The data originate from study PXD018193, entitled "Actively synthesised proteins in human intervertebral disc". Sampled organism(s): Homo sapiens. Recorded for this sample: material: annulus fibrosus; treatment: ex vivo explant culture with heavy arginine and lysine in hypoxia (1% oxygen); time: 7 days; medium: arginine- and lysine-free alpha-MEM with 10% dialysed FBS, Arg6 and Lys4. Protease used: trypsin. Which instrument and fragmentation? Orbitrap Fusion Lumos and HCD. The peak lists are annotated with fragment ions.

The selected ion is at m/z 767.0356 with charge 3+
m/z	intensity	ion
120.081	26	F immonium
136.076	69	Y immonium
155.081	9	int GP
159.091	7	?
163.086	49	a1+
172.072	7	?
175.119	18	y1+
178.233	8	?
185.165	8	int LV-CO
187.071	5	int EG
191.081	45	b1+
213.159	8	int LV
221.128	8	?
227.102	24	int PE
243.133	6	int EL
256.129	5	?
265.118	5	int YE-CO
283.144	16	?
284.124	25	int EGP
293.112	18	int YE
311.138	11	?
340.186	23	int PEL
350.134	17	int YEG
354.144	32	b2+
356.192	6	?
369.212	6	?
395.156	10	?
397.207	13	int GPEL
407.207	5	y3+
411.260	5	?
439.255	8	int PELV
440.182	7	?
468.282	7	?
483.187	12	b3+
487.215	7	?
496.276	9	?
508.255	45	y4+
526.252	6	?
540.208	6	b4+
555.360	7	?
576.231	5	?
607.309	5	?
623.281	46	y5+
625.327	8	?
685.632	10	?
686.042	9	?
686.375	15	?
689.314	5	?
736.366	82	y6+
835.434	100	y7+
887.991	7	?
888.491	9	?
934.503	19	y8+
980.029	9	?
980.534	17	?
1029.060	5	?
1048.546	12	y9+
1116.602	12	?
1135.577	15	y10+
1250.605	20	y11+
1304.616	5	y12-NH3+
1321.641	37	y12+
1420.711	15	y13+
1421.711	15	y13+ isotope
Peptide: [Carbamyl]-FYEGPELVADSNVVLDTTMR
P(correct): 90%
Alternative assignments: none found
Chemical formula: C100H155N25O35S
Calculated mass: 2298.0838 Da
Mass error: +0.5 ppm
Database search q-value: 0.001
From protein: Cartilage oligomeric matrix protein (COMP, P49747)
Order not fixed by the main ion series: P5-L7, T18-M19